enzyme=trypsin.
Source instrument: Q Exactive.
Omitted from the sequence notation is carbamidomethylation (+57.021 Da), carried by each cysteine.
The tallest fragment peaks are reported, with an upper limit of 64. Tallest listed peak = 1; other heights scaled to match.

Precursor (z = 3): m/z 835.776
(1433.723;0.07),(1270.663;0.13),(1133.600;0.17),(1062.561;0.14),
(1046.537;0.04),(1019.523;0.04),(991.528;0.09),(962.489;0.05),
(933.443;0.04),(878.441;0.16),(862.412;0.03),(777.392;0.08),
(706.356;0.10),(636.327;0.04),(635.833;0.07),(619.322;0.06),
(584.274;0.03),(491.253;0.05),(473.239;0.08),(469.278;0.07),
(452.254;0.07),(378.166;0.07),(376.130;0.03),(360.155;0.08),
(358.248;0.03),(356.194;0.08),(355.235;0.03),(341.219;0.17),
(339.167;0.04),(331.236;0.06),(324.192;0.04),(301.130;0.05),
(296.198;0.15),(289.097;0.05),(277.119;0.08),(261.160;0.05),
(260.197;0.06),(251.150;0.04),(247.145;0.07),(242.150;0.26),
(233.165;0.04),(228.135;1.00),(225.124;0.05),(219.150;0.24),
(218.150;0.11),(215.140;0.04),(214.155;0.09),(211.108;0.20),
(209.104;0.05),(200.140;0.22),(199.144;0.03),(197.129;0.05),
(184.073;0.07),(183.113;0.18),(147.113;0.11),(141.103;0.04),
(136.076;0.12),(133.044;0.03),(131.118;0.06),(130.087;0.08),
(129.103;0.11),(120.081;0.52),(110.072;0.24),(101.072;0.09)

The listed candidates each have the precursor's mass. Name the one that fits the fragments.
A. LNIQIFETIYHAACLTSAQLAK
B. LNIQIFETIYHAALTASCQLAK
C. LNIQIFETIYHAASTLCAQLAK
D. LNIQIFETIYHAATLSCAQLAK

Result: B, LNIQIFETIYHAALTASCQLAK.

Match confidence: confident, 99%
Fragment annotation:
y(1)	147.113
y(2)	218.150
y(3)	331.236
y(5)	619.322
y(6)	706.356
y(7)	777.392
y(8)	878.441
y(9)	991.528
y(10)	1062.561
y(11)	1133.600
y(12)	1270.663
y(12)^2+	635.833
y(13)	1433.723
y(17)^2+	962.489
b(2)	228.135
b(3)	341.219
b(4)	469.278
y(1)-H2O	129.103
y(1)-NH3	130.087
b(2)-NH3	211.108
b(3)-NH3	324.192
b(4)-NH3	452.254
a(2)	200.140
internal TI-H2O	197.129
internal HA	209.104
internal IQ-CO	214.155
internal TI	215.140
internal IF-CO	233.165
internal IQ	242.150
internal IF	261.160
internal FE	277.119
internal CQ	289.097
internal YH	301.130
internal IQI	355.235
internal NIQ	356.194
internal FET-H2O	360.155
internal SCQ	376.130
internal FET	378.166
internal IFET	491.253
immonium Q	101.072
immonium H	110.072
immonium F	120.081
immonium C(cam)	133.044
immonium Y	136.076